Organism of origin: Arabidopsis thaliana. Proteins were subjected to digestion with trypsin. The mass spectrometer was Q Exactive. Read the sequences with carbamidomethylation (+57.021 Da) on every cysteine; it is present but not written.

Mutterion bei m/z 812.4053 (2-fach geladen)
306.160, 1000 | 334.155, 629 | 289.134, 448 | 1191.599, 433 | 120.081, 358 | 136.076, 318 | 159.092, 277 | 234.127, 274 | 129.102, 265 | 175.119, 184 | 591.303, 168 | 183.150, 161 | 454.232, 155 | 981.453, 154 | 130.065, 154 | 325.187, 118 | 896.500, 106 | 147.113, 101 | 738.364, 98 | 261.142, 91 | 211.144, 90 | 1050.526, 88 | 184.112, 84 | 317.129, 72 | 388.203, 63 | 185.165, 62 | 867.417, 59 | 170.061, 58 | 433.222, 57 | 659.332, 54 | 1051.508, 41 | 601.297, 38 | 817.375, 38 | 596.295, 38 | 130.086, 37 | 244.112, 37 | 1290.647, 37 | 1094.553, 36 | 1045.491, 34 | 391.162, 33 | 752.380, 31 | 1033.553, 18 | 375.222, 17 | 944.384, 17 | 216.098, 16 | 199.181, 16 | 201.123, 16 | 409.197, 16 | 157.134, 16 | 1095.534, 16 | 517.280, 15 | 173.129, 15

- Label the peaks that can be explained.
  y1 +K: 147.11
y3 +LD: 375.22
y5 +SE: 591.30
y6 +F: 738.36
y7 +E: 867.42
y8 +N: 981.45
y9 +L: 1094.55
y10 +P: 1191.60
y10^2: 596.30
y11 +V: 1290.65
b2 +WF: 334.16
b3 +V: 433.22
y1-H2O: 129.10
y1-NH3: 130.09
a2: 306.16
internal PL-CO: 183.15
internal PL: 211.14
internal PLN: 325.19
internal NEF: 391.16
internal PLNE: 454.23
internal PLNEF: 601.30
F immonium: 120.08
W immonium: 159.09

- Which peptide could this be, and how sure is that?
  WFVPLNEFSELDK (very high, 99%)

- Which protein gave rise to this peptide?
  Myrosinase 5 (TGG5, Q3ECS3), residues 281 to 293 (shared; other genes: 2).

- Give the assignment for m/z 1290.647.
  The annotation at m/z 1290.647 is y11, which stands for the last 11 residues (VPLNEFSELDK), charge 1+.

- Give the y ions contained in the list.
  y1, y3, y5, y6, y7, y8, y9, y10 and y11.

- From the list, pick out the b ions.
  b2 and b3.